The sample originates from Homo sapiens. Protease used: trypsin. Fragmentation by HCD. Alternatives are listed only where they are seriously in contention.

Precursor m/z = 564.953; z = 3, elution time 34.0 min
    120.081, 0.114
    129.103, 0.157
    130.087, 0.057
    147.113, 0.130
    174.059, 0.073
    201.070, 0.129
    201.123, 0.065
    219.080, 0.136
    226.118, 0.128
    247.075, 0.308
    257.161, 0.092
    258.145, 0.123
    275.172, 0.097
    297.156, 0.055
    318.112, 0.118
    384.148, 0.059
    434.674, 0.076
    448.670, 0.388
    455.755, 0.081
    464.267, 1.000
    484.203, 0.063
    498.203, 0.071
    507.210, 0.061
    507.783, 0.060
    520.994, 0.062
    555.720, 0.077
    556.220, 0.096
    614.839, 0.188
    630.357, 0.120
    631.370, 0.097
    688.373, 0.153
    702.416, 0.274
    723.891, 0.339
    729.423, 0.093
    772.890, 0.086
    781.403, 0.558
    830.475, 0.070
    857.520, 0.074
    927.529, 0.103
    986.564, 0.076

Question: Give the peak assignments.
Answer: {"147.113": "y1+ +K", "275.172": "y2+ +Q", "630.357": "y5+ +NQI", "729.423": "y6+ +V", "857.520": "y7+ +K", "986.564": "y8+ +E", "614.839": "y10++ +NQ", "688.373": "y11++ +F", "723.891": "y12++ +A", "781.403": "y13++ +D", "247.075": "b2+ +MD", "318.112": "b3+ +A", "129.103": "y1-H2O+", "130.087": "y1-NH3+", "257.161": "y2-H2O+", "258.145": "y2-NH3+", "772.890": "y13-NH3++", "219.080": "a2+", "120.081": "imm. F"}

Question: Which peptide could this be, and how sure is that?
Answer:
1. MDAFNQEKVNQIQK - high, 99%